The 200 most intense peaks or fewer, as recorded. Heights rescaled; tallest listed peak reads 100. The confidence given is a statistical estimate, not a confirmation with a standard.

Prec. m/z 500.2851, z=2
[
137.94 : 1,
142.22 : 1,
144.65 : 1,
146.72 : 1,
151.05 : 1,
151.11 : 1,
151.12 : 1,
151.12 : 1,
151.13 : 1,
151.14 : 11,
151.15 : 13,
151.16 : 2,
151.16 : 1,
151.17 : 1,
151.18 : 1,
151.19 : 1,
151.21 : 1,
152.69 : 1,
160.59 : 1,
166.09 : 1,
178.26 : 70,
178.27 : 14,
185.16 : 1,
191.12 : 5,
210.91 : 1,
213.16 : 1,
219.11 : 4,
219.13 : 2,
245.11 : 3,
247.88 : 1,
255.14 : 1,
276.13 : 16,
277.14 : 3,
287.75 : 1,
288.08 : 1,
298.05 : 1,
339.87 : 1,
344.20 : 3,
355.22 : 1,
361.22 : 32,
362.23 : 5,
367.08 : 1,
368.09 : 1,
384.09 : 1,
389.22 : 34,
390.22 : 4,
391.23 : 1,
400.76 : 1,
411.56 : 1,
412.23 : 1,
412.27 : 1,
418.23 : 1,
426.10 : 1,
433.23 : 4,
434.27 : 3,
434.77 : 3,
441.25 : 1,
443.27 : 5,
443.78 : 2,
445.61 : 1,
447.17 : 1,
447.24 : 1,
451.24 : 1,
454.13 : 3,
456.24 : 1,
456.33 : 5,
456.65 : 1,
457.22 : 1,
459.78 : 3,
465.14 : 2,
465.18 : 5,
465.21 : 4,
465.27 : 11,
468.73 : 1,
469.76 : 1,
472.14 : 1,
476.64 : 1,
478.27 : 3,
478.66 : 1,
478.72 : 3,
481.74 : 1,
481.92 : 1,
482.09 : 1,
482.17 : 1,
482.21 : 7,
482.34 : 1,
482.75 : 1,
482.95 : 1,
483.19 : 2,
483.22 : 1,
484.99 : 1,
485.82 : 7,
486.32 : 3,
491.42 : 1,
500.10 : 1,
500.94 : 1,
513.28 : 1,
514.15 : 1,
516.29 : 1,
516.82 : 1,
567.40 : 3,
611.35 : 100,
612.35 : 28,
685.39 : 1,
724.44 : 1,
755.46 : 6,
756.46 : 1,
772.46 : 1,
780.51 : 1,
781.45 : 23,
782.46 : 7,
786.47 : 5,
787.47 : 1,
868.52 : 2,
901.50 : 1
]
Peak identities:
a2 191.12
b2 219.11
y2 245.11
b3 276.13
b3 M+1 277.14
a4 361.22
a4 M+1 362.23
b4 389.22
b4 M+1 390.22
y7++ 391.23
y5 611.35
y5 M+1 612.35
y6 724.44
b7 755.46
b7 M+1 756.46
y7 781.45
y7 M+1 782.46
Top hit: AFGLPRLPE
Est. probability: 95%
Modified residues: none | Formula: C47H74N12O12 | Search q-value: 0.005 | Protein's organism: Homo sapiens | Order not shown by the fragments: A1-F2, P5-L7, P8-E9

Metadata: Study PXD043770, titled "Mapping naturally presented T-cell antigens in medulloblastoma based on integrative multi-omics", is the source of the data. Sampled organism(s): Homo sapiens. The sample: material: brain tumor tissue; clinical group: medulloblastoma; extract: HLA class I immunoprecipitation (W6/32). These are peptides measured without any protease digest. Instrument used: Orbitrap Fusion Lumos. Fragmentation used: CID.